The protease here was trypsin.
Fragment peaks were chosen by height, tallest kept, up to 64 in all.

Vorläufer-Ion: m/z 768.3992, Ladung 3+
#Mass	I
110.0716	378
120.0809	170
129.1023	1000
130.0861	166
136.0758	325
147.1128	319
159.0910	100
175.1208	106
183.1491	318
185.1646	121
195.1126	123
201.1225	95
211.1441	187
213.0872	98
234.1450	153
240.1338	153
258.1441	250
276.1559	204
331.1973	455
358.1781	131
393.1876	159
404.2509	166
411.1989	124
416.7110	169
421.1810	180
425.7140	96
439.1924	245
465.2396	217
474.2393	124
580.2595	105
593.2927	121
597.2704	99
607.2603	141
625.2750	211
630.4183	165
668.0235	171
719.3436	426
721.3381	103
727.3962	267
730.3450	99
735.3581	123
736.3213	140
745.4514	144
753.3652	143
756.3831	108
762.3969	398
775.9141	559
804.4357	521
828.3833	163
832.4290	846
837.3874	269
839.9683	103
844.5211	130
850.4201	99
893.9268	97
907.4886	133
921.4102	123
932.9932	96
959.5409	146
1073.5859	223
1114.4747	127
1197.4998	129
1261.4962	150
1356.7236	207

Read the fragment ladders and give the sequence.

The neutral mass of the precursor (m/z 768.3992, 3+) is 2302.176 Da.

The y series is read from the C-terminus and starts from water plus a proton (19.018):
y1 147.1128: +128.0950 = K
y2 276.1559: +129.0431 = E
y3 404.2509: +128.0950 = K
y5 630.4183: +226.1674 = a gap consistent with L/I + L/I
y6 745.4514: +115.0331 = D
y7 844.5211: +99.0697 = V
y8 959.5409: +115.0198 = D
y9 1073.5859: +114.0450 = N
y11 1356.7236: +283.1377 = possibly P + W (order not shown)
Interval from the last y ion to the full peptide (MH+): 946.46 = a gap, left open

b series read N-terminus first; origin at a proton (1.007):
b(n) 439.1924: +438.1851 = a gap, left open
b(n) 625.2750: +186.0826 = W
b(n) 753.3652: +128.0902 = K
b(n) 850.4201: +97.0549 = P

Across the two ladders, b 850.4201 to the complement of y 1356.7236: 97.05 = P

These singly charged ions give only part of the sequence: {438.1851}WKPP{283.1377}NDVD{226.1674}KEK.

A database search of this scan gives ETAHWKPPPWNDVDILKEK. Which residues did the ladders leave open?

ETAH accounts for the 438.1851 gap (calc. 438.186).
PW accounts for the 283.1377 gap (calc. 283.132).
IL accounts for the 226.1674 gap (calc. 226.168).
Total: 2302.175 Da calculated, 2302.176 Da from the precursor.

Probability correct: 0.99
Ions assigned:
  129.1023 y1-H2O
  775.9141 y13++
  762.3969 precursor-H2O+++
  110.0716 Imm-H
  147.1128 y1
  837.3874 b14++
  727.3962 y12++
  258.1441 y2-H2O
  439.1924 b4
  1073.5859 y9
  465.2396 b8-H2O++
  625.2750 b5
  1356.7236 y11
  276.1559 y2
  421.1810 b4-H2O
  668.0235 y16+++
  416.7110 b7-H2O++
  404.2509 y3
  130.0861 y1-NH3
  630.4183 y5
  828.3833 b14-H2O++
  959.5409 y8
  745.4514 y6
  753.3652 b6
  607.2603 b5-H2O
  844.5211 y7
  474.2393 b8++
  411.1989 a4
  195.1126 int(PP)
  735.3581 b6-H2O
  721.3381 b12-H2O++
  839.9683 y14++
  159.0910 Imm-W
  850.4201 b7
  730.3450 b12++
  213.0872 b2-H2O
  893.9268 b15++
  932.9932 y15++
  425.7140 b7++